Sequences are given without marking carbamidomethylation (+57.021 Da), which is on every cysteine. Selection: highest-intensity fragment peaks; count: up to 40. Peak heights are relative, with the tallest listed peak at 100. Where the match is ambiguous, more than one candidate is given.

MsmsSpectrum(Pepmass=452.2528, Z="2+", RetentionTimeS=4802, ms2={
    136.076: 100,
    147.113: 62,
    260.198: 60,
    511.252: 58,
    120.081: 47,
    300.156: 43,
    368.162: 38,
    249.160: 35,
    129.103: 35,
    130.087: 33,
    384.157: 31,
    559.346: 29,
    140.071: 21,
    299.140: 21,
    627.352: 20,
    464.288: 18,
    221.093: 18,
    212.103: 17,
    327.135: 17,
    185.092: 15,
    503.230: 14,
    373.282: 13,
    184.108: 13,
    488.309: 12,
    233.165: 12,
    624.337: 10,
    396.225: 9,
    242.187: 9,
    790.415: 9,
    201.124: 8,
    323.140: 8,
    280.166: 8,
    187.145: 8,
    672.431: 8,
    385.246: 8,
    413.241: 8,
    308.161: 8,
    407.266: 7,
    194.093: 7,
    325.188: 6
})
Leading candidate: IYYGFIK, 0.99
Modifications: none
Backbone bonds with an ion: 6 of 6
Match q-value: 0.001
Organism: Fusobacterium nucleatum
Measured neutral mass: 902.491 Da
Peak annotations:
120.081 Imm-F
129.103 y1-H2O
130.087 y1-NH3
136.076 Imm-Y
147.113 y1
221.093 int(YG)
242.187 y2-H2O
249.160 a2
260.198 y2
299.140 int(YY-CO)
327.135 int(YY)
368.162 int(YGF)
384.157 int(YYG)
407.266 y3
464.288 y4
627.352 y5
790.415 y6
Further peaks fit a co-eluting peptide: QTIADILK, 2+, precursor 451.27. Ions: y3 373.282, y4 488.309, y5 559.346, y6 672.431

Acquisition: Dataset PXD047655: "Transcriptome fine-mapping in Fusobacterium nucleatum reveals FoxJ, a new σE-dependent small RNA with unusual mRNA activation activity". organism=Fusobacterium nucleatum subsp. nucleatum ATCC 23726. Experimental condition: strain: ATCC 23726; material: cells; genome: NZ_CP028109.1. Protein digestion was performed with trypsin. Acquisition: HCD on Orbitrap Fusion.